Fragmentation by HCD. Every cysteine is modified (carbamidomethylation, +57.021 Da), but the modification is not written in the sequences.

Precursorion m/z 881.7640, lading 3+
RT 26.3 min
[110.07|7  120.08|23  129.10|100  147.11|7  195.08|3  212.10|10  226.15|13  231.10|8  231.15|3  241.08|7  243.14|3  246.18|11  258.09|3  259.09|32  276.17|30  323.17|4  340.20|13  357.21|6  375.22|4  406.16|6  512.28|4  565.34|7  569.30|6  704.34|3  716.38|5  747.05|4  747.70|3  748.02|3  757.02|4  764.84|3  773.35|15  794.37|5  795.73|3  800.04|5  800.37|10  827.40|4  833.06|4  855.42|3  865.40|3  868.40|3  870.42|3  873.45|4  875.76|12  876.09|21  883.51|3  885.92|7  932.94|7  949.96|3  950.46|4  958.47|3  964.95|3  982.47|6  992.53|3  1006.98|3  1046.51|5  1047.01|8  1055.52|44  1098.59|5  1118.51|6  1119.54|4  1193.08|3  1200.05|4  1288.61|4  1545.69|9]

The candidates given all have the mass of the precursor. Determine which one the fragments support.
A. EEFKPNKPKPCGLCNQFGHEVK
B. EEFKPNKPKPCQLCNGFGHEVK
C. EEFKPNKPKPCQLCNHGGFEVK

A, peptide EEFKPNKPKPCGLCNQFGHEVK. How many b and y ions match? 20 for A, 18 for B and 15 for C.

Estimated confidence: high
Marked peaks: 147.11 = y1 +K, 246.18 = y2 +V, 375.22 = y3 +E, 512.28 = y4 +H, 569.30 = y5 +G, 716.38 = y6 +F, 958.47 = y8 +NQ, 1118.51 = y9 +C, 1288.61 = y11 +GL, 1545.69 = y13 +PC, 773.35 = y13(2+), 885.92 = y15(2+) +PK, 949.96 = y16(2+) +K, 1006.98 = y17(2+) +N, 1055.52 = y18(2+) +P, 1193.08 = y20(2+) +FK, 259.09 = b2 +EE, 406.16 = b3 +F, 873.45 = b7, 1098.59 = b9 +PK, 129.10 = y1-H2O, 357.21 = y3-H2O, 827.40 = y7-NH3, 764.84 = y13-NH3(2+), 1046.51 = y18-H2O(2+), 1047.01 = y18-NH3(2+), 241.08 = b2-H2O, 855.42 = b7-H2O, 231.10 = a2, 875.76 = p-H2O(3+), 876.09 = p-NH3(3+), 212.10 = internal-PN, 226.15 = internal-KP, 243.14 = internal-NK, 258.09 = internal-PC, 276.17 = internal-FK, 340.20 = internal-KPN, 565.34 = internal-PNKPK, 110.07 = imm. H, 120.08 = imm. F, 950.46 = y16(2+) isotope